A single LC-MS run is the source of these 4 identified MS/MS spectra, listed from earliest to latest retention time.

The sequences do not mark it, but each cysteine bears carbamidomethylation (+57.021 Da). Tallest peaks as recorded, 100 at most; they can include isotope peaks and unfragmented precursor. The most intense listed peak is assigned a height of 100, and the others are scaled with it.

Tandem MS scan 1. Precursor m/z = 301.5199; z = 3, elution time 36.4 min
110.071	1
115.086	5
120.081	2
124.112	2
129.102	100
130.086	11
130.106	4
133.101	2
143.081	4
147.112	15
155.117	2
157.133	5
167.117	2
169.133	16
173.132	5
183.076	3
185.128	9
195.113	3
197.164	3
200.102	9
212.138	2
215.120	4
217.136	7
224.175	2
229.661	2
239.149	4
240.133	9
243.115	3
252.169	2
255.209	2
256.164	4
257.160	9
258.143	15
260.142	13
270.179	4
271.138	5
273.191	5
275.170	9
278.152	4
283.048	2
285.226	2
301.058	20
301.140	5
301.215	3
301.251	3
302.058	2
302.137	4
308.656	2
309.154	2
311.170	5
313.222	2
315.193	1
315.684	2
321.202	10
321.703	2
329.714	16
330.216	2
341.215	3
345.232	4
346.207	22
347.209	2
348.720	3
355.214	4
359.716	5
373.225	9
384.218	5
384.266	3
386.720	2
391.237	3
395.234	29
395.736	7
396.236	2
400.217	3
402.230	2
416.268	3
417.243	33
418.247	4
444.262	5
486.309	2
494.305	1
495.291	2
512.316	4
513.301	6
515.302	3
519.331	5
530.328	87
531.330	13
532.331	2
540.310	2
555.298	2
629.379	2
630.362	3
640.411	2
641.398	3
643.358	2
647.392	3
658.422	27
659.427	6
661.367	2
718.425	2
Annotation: y1 +K at 147.112, y2 +Q at 275.170, y3 +A at 346.207, y4 +A at 417.243, y5 +L at 530.328, y6 +K at 658.422, y6^2 at 329.714, y7^2 +M at 395.234, b3 +LMK at 373.225, b4 +L at 486.309, y1-18 at 129.102, y1-17 at 130.086, y2-18 at 257.160, y2-17 at 258.143, y4-17 at 400.217, y5-17 at 513.301, y6-17 at 641.398, y6-17^2 at 321.202, y7-17^2 at 386.720, b3-18 at 355.214, a2 at 217.136, a3 at 345.232, internal AA-28 at 115.086, internal AA at 143.081, internal LA-28 at 157.133, internal LA at 185.128, internal AQ at 200.102, internal LAA at 256.164, internal MK at 260.142, internal AAQ at 271.138, internal KLA at 313.222, internal MKLA at 444.262, y1-18 13C at 130.106, y6-17^2 13C at 321.703, y6^2 13C at 330.216, y3 13C at 347.209, y7^2 13C at 395.736, y7^2 13C2 at 396.236, y4 13C at 418.247, y5 13C at 531.330, y5 13C2 at 532.331, y6 13C at 659.427
What it could be:
- LMKLAAQK, almost certain
Protein match: Interleukin-37 (IL37, Q9NZH6)
Organism: Homo sapiens
Precursor neutral mass: 901.538 Da
Order taken from the database: none

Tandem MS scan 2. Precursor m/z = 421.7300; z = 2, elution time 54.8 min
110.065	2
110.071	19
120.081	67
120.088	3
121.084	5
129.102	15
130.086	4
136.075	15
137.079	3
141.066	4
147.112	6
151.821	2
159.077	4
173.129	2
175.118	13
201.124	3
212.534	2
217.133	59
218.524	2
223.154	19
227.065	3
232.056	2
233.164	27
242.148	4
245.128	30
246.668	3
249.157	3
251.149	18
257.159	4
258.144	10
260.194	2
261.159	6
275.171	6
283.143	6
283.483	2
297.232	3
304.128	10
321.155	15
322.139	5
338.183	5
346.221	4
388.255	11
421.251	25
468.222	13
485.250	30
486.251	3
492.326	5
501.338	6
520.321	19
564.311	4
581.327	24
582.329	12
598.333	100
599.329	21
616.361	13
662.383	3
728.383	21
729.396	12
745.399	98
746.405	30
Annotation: y1 +R at 175.118, y2 +Y at 338.183, y3 +F at 485.250, y4 +I at 598.333, y5 +F at 745.399, b2 +PF at 245.128, y2-17 at 321.155, y3-17 at 468.222, a2 at 217.133, internal FI-28 at 233.164, internal FI at 261.159, Imm-F at 120.081, Imm-Y at 136.075, Imm-F 13C at 121.084, Imm-Y 13C at 137.079, y3 13C at 486.251, y5 13C at 746.405
What it could be:
- PFIFYR, highly likely
- PFLFYR, less likely
Precursor neutral mass: 841.445 Da
Order taken from the database: none

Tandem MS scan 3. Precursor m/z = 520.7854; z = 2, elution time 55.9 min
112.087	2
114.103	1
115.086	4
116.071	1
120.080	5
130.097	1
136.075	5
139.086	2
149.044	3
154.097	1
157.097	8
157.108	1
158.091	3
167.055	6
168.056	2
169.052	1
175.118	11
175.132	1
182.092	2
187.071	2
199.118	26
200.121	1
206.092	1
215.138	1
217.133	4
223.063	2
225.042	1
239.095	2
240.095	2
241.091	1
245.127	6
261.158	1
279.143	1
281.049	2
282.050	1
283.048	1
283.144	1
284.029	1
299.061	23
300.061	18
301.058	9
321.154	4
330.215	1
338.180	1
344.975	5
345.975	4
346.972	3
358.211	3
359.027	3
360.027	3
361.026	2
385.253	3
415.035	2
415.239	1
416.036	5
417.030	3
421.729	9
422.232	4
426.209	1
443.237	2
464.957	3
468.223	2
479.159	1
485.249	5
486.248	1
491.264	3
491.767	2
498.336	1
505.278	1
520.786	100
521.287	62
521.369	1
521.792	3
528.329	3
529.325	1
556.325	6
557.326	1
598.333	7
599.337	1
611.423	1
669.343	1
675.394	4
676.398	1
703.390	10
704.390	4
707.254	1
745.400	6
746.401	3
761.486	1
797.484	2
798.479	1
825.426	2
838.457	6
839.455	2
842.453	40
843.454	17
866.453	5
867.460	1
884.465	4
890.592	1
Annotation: y1 +R at 175.118, y2 +Y at 338.180, y3 +F at 485.249, y4 +I at 598.333, y5 +F at 745.400, y6 +P at 842.453, y6^2 at 421.729, b1 +[Acetyl]-R at 199.118, b3 +PF at 443.237, b4 +I at 556.325, b5 +F at 703.390, b6 +Y at 866.453, y1-18 at 157.108, y1-17 at 158.091, y2-17 at 321.154, y3-17 at 468.223, y6-17 at 825.426, b2-17 at 279.143, b3-17 at 426.209, a3 at 415.239, a4 at 528.329, a5 at 675.394, a6 at 838.457, precursor^2 at 520.786, internal PF-28 at 217.133, internal PF at 245.127, internal FI at 261.158, internal PFI at 358.211, internal PFIF at 505.278, Imm-R-17 at 112.087, Imm-F at 120.080, Imm-Y at 136.075, b1 13C at 200.121, y6^2 13C at 422.232, precursor^2 13C at 521.287, precursor^2 13C2 at 521.792, b4 13C at 557.326, y4 13C at 599.337, a5 13C at 676.398, b5 13C at 704.390, y5 13C at 746.401, a6 13C at 839.455, y6 13C at 843.454, b6 13C at 867.460
What it could be:
- [Acetyl]-RPFIFYR, almost certain
Protein match: Interleukin-37 (IL37, Q9NZH6)
Organism: Homo sapiens
Precursor neutral mass: 1039.556 Da
Order taken from the database: none

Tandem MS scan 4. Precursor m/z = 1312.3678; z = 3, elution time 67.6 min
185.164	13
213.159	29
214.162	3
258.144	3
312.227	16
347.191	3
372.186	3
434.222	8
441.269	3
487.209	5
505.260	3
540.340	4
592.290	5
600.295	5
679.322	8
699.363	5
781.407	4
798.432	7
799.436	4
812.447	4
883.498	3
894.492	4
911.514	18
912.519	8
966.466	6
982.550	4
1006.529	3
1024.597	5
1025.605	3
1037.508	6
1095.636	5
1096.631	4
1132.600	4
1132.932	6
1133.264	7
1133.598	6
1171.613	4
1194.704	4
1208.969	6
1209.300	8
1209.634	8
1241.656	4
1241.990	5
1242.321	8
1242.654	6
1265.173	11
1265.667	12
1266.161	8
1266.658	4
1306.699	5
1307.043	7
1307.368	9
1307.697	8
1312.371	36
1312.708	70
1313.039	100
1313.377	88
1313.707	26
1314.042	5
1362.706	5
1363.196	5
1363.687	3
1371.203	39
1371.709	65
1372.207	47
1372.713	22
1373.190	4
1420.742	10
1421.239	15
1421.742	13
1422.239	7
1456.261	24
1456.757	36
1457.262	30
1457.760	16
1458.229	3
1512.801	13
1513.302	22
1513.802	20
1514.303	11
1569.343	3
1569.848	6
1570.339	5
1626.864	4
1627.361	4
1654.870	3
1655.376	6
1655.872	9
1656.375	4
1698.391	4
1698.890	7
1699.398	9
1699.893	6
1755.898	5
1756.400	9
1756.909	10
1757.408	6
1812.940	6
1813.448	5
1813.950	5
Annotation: y3 +AEK at 347.191, y4 +S at 434.222, y5 +A at 505.260, y6 +S at 592.290, y7 +S at 679.322, y10 +SSL at 966.466, y11 +A at 1037.508, y23^2 at 1265.173, y25^2 +PD at 1371.203, y26^2 +V at 1420.742, y27^2 +A at 1456.261, y28^2 +I at 1512.801, y29^2 +L at 1569.343, y31^2 +GN at 1654.870, y32^2 +S at 1698.391, y33^2 +D at 1755.898, y35^3 +VL at 1241.656, b2 +VL at 213.159, b3 +V at 312.227, b5 +LD at 540.340, b8 +SGN at 798.432, b9 +L at 911.514, b10 +I at 1024.597, b11 +A at 1095.636, b12 +V at 1194.704, y2-18 at 258.144, y25-17^2 at 1362.706, b8-17 at 781.407, b9-17 at 894.492, a2 at 185.164, precursor^3 at 1312.371, internal SGNL at 372.186, internal LVLD at 441.269, b2 13C at 214.162, b8 13C at 799.436, b9 13C at 912.519, b10 13C at 1025.605, b11 13C at 1096.631, y35^3 13C at 1241.990, y35^3 13C2 at 1242.321, y35^3 13C3 at 1242.654, y23^2 13C at 1265.667, y23^2 13C2 at 1266.161, y23^2 13C3 at 1266.658, precursor^3 13C at 1312.708, precursor^3 13C2 at 1313.039, precursor^3 13C3 at 1313.377, y25^2 13C at 1371.709, y25^2 13C2 at 1372.207, y25^2 13C3 at 1372.713, y26^2 13C at 1421.239, y26^2 13C2 at 1421.742, y26^2 13C3 at 1422.239, y27^2 13C at 1456.757, y27^2 13C2 at 1457.262, y27^2 13C3 at 1457.760, y28^2 13C at 1513.302, y28^2 13C2 at 1513.802, y28^2 13C3 at 1514.303, y29^2 13C at 1569.848, y29^2 13C2 at 1570.339, y31^2 13C at 1655.376, y31^2 13C2 at 1655.872, y31^2 13C3 at 1656.375, y32^2 13C at 1698.890, y32^2 13C2 at 1699.398, y32^2 13C3 at 1699.893, y33^2 13C at 1756.400, y33^2 13C2 at 1756.909, y33^2 13C3 at 1757.408
What it could be:
- VLVLDSGNLIAVPDKNYIRPEIFFALASSLSSASAEK, almost certain
Protein match: Interleukin-37 (IL37, Q9NZH6)
Organism: Homo sapiens
Precursor neutral mass: 3934.082 Da
Order taken from the database: V1-L2, G7-N8, P13-D14, K15-L26, S28-L30, A35-K37

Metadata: The origin of the sample is Homo sapiens. For digestion, trypsin was used. Fragmentation | HCD.